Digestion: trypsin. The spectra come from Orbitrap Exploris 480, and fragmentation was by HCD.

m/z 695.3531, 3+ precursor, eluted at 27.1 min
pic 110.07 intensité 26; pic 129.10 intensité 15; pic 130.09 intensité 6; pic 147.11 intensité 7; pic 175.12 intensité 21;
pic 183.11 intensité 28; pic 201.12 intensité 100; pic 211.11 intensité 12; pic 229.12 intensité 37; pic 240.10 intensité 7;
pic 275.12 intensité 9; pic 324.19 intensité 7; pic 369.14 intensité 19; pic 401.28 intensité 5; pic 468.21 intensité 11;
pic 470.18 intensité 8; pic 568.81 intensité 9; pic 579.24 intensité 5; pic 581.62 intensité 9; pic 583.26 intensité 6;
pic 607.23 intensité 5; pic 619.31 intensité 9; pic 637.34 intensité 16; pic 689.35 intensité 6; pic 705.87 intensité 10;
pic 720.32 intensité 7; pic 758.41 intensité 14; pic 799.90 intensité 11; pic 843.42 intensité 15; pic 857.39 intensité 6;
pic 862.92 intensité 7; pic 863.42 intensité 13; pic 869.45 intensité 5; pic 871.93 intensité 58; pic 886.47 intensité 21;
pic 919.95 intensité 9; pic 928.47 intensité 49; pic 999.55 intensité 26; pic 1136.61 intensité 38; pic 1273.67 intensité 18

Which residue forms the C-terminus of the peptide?
Arginine, written R.

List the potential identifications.
* EVLGSGMHHHLQNNELLR (0.99)

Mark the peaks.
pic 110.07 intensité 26 imm(H); pic 129.10 intensité 15 none; pic 130.09 intensité 6 none; pic 147.11 intensité 7 none; pic 175.12 intensité 21 y1;
pic 183.11 intensité 28 none; pic 201.12 intensité 100 a2; pic 211.11 intensité 12 b2-H2O; pic 229.12 intensité 37 b2; pic 240.10 intensité 7 none;
pic 275.12 intensité 9 int(HH); pic 324.19 intensité 7 b3-H2O; pic 369.14 intensité 19 none; pic 401.28 intensité 5 y3; pic 468.21 intensité 11 none;
pic 470.18 intensité 8 none; pic 568.81 intensité 9 y9²⁺; pic 579.24 intensité 5 none; pic 581.62 intensité 9 y15³⁺; pic 583.26 intensité 6 none;
pic 607.23 intensité 5 none; pic 619.31 intensité 9 y16³⁺; pic 637.34 intensité 16 y10²⁺; pic 689.35 intensité 6 precursor-H2O³⁺; pic 705.87 intensité 10 y11²⁺;
pic 720.32 intensité 7 none; pic 758.41 intensité 14 y6; pic 799.90 intensité 11 y13²⁺; pic 843.42 intensité 15 y14²⁺; pic 857.39 intensité 6 none;
pic 862.92 intensité 7 y15-H2O²⁺; pic 863.42 intensité 13 y15-NH3²⁺; pic 869.45 intensité 5 y7-NH3; pic 871.93 intensité 58 y15²⁺; pic 886.47 intensité 21 y7;
pic 919.95 intensité 9 y16-NH3²⁺; pic 928.47 intensité 49 y16²⁺; pic 999.55 intensité 26 y8; pic 1136.61 intensité 38 y9; pic 1273.67 intensité 18 y10